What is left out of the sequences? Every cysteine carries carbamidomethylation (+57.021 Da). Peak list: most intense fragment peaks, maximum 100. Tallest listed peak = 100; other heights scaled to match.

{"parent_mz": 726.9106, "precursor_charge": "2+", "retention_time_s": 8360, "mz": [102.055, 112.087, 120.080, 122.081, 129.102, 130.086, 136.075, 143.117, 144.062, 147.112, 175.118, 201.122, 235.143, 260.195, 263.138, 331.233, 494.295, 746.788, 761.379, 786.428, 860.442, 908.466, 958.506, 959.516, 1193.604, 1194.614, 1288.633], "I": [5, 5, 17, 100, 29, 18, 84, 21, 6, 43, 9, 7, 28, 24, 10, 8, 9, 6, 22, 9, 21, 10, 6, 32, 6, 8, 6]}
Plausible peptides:
#1 KTVTAMDIVYALK [0.90]
Mods: none | Theoretical neutral mass: 1451.8058 Da | Intensity explained: 57% | Bond coverage: 5 of 12 | Neutral mass: 1451.807 Da | Stretches of unproven order: K1-I8
Ion assignments:
- 136.075: Y immonium
- 147.112: y1
- 959.516: b9
- 129.102: y1-18
- 235.143: int. VY-28
- 260.195: y2
- 860.442: b8
- 130.086: y1-17
- 263.138: int. VY
- 494.295: y4
- 331.233: y3
- 201.122: int. TV

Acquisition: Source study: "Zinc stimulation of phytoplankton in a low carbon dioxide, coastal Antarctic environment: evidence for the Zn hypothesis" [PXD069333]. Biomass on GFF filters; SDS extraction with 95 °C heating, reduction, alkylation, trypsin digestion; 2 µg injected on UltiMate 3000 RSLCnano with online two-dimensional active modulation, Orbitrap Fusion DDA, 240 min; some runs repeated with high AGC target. Experimental condition: organism: marine phytoplankton community (marine metagenome); material: seawater particulate biomass on GFF filter; setting: coastal Antarctic surface ocean, shipboard incubation; treatment: iron + zinc. Protease: trypsin. The experiment used Orbitrap Fusion as its mass spectrometer.